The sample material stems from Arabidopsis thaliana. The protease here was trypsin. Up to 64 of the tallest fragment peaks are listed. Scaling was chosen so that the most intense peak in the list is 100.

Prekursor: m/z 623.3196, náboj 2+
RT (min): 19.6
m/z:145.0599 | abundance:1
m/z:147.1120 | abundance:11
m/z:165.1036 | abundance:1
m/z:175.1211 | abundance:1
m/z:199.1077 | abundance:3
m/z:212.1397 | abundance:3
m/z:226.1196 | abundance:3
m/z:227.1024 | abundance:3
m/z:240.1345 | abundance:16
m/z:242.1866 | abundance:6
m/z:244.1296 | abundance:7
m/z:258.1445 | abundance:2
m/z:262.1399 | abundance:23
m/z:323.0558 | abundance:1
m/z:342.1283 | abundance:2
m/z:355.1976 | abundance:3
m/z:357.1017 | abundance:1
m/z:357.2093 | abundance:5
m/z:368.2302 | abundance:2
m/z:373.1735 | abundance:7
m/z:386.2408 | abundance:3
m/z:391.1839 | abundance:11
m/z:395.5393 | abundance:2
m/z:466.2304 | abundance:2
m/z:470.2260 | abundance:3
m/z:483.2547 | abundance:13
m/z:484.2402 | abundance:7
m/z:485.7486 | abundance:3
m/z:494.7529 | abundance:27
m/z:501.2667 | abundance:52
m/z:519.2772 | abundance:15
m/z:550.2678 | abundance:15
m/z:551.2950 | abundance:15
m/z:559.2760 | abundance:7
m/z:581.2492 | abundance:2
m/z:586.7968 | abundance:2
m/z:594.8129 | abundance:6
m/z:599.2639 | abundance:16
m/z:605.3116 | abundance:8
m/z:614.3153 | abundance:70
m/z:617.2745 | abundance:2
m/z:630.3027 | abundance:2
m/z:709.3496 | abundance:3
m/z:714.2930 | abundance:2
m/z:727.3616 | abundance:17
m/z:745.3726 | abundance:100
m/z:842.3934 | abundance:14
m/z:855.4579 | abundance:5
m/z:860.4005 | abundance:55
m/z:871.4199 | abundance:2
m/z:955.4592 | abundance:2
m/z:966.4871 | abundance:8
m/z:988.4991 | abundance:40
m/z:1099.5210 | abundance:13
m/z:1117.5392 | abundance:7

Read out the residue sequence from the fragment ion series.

In neutral form, the 2+ precursor at m/z 623.3196 has a mass of 1244.625 Da.

With water plus a proton (19.018) as the starting point, the y ladder from the C-terminus reads:
y1 147.1120: +128.0942 = K
y2 262.1399: +115.0279 = D
y3 391.1839: +129.0440 = E
y4 519.2772: +128.0933 = K
y6 745.3726: +226.0954 = a gap that fits E + P (order open)
y7 860.4005: +115.0279 = D
y8 988.4991: +128.0986 = K
From the last y ion to the whole peptide (MH+): 257.13 = a gap that fits A + W, or E + K, or R + T (order open)

b fragments, read from the N-terminus, starting with one proton (1.007):
b2 145.0599: +144.0526 = a gap that fits G + S (order open)
b3 258.1445: +113.0846 = L/I
b4 386.2408: +128.0963 = K
b5 501.2667: +115.0259 = D
b7 727.3616: +226.0949 = a gap that fits E + P (order open)
b8 855.4579: +128.0963 = K
b10 1099.5210: +244.0631 = a gap that fits D + E (order open)
Beyond the last b ion, up to the whole peptide (MH+, less water): 128.10 = K

Result: {144.0526}LKD{226.0949}KEDK, incomplete where a mass is shown. Mass does not tell L from I, so L stands for either.

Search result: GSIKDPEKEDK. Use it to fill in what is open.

144.0526 Da is GS, whose residues add up to 144.053.
226.0949 Da is PE, whose residues add up to 226.095.
Total: 1244.625 Da calculated, 1244.625 Da from the precursor.

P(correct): 99%
Fragment annotation: b2 145.0599 | y1 147.1120 | internal PE-CO 199.1077 | internal PE 227.1024 | b3-H2O 240.1345 | internal IK 242.1866 | y2-H2O 244.1296 | b3 258.1445 | y2 262.1399 | internal DPE 342.1283 | internal PEK 355.1976 | b4-H2O 368.2302 | y3-H2O 373.1735 | b4 386.2408 | y3 391.1839 | internal KDPE 470.2260 | b5-H2O 483.2547 | b5-NH3 484.2402 | y8-H2O 2+ 485.7486 | y8 2+ 494.7529 | b5 501.2667 | y4 519.2772 | b10 2+ 550.2678 | y9 2+ 551.2950 | y10 2+ 594.8129 | internal PEKED 599.2639 | parent-H2O 2+ 614.3153 | y5-H2O 630.3027 | b7-H2O 709.3496 | b7 727.3616 | y6 745.3726 | y7-H2O 842.3934 | b8 855.4579 | y7 860.4005 | b9-H2O 966.4871 | y8 988.4991 | b10 1099.5210